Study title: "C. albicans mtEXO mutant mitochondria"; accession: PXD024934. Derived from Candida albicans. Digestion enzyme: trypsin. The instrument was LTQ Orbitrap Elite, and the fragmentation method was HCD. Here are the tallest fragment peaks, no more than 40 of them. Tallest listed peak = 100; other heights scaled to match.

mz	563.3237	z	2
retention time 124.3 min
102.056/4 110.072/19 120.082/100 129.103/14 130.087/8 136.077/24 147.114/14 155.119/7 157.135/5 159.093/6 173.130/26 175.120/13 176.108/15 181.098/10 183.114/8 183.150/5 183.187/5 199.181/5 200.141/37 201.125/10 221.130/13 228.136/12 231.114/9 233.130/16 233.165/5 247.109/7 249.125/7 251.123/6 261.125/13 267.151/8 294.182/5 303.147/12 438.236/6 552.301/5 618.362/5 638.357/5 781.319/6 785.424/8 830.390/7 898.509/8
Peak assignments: y1 147.11; y2 294.18; y4 438.24; y6 638.36; y7 785.42; y8 898.51; b2 228.14; y1-H2O 129.10; y1-NH3 130.09; a2 200.14; int(SI-CO) 173.13; int(SI-H2O) 183.11; int(SI) 201.13; immonium F 120.08
Assignment: NILFSIGSFK
Confidence in the match: almost certain, 99%
Next best: n/a
Modifications: none | Elemental formula: C54H84N12O14 | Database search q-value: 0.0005 | Protein match: Pyrimidine-specific carbamoyl phosphate synthase-aspartate carbamoyl transferase (URA2, A0A1D8PTD1) | Location: 1367-1376 | Taxon: Candida albicans | Precursor neutral mass: 1124.633 Da | Order taken from the database: N1-I2, S5-I6, G7-S8